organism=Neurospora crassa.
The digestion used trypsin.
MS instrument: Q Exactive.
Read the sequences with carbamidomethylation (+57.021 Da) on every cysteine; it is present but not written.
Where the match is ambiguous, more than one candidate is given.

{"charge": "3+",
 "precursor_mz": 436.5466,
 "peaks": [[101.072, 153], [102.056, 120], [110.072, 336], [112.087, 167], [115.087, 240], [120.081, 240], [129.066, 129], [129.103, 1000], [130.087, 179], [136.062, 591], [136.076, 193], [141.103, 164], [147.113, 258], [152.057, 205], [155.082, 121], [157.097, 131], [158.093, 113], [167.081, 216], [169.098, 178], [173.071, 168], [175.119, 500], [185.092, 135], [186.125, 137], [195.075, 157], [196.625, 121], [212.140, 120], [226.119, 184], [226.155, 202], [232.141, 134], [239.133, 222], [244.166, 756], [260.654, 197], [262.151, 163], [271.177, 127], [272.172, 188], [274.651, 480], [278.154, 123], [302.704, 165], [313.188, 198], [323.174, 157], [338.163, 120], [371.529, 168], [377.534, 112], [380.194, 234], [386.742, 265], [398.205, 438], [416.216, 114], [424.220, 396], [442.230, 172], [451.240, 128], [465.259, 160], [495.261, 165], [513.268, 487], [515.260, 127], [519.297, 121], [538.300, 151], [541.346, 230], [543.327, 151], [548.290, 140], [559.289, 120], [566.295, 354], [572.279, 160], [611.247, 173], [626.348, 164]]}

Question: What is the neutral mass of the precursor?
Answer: Applying (m/z − 1.00728) × 3 yields 1306.618 Da.

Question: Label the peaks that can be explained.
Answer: [(102.056, "a1"), (129.103, "y1-H2O"), (130.087, "y1-NH3"), (147.113, "y1"), (157.097, "y3-H3PO4++"), (226.155, "y2-H2O"), (244.166, "y2"), (313.188, "y3-H3PO4"), (398.205, "b4-H2O"), (416.216, "b4"), (442.230, "y4-H3PO4"), (495.261, "b5-H2O"), (513.268, "b5"), (566.295, "b6-H2O"), (611.247, "y5"), (626.348, "y6-H3PO4")]

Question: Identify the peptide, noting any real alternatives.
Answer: ESKAPALAES[Phospho]PK - very high, 99%

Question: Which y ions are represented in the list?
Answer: y1, y2 and y5.

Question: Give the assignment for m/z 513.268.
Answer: The signal at m/z 513.268 corresponds to b5, namely the first 5 residues (ESKAP), charge 1+.

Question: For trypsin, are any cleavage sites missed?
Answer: 1 (after K3).

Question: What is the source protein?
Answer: Polarized growth protein Boi2 (NCU06648, Q7S7I3), residues 485 to 496.